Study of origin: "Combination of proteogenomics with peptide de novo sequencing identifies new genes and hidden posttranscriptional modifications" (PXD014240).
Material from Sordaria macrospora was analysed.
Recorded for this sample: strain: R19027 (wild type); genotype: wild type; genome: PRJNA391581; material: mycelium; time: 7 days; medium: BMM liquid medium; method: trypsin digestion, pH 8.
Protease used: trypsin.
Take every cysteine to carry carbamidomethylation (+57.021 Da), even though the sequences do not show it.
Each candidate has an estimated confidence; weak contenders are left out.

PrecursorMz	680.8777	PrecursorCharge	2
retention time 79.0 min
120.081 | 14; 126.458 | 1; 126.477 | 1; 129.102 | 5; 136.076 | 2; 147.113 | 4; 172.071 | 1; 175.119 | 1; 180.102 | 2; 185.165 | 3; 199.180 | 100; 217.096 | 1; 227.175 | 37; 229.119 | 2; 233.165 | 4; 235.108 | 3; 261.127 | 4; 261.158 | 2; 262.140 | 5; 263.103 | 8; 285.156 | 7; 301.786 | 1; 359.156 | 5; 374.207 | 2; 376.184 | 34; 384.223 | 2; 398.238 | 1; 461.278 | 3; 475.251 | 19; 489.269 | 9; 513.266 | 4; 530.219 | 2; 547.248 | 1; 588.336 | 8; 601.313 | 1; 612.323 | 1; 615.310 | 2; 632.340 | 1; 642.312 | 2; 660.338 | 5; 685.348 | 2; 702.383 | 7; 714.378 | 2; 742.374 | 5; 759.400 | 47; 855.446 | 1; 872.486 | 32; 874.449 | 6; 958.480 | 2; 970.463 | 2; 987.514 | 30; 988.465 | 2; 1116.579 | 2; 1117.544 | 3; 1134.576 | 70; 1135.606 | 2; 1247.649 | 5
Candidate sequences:
#1 IIFDLGNLVNDK: 0.99
Mods: none
Intensity explained: 90%
Organism: Sordaria macrospora
Annotation:
imm. F 120.08
y1-H2O 129.10
y1 147.11
int. GN 172.07
a2 199.18
b2 227.18
int. DL 229.12
int. IF-CO 233.17
int. FD-CO 235.11
int. IF 261.16
y2 262.14
int. FD 263.10
int. LGN 285.16
y3-NH3 359.16
y3 376.18
int. GNLV 384.22
int. LGNL 398.24
a4 461.28
y4 475.25
b4 489.27
y5 588.34
y6-NH3 685.35
y6 702.38
y7-NH3 742.37
y7 759.40
y8-NH3 855.45
y8 872.49
y9 987.51
y10-H2O 1116.58
y10-NH3 1117.54
y10 1134.58
y11 1247.65